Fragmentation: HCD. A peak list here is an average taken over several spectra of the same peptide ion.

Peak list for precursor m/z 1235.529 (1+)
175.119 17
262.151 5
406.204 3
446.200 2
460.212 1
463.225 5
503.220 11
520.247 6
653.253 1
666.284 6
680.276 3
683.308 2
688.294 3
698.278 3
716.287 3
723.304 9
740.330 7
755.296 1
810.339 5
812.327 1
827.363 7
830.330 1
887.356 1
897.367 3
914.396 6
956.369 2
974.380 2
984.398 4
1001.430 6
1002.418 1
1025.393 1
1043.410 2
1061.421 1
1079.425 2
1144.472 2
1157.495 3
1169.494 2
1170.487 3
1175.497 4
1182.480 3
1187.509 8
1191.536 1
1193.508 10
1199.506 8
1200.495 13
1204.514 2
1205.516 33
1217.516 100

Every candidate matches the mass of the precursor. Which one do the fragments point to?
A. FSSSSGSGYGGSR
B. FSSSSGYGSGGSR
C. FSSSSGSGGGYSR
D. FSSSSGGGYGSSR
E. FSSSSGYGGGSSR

Answer: E

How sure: 99%
Ions assigned:
precursor-H2O: 1217.516
y1: 175.119
y6-NH3: 503.220
y8-NH3: 723.304
y8: 740.330
y9: 827.363
y7-NH3: 666.284
y11: 1001.430
y6: 520.247
y10: 914.396
y2: 262.151
y9-NH3: 810.339
y5: 463.225
y11-NH3: 984.398
y10-NH3: 897.367
y4: 406.204
a7: 688.294
b7-H2O: 698.278
b7: 716.287
y7: 683.308
b11-H2O: 956.369
b12-H2O: 1043.410
b11: 974.380
y11 isotope: 1002.418
b9: 830.330
b8-H2O: 755.296
b12: 1061.421
b10: 887.356
b9-H2O: 812.327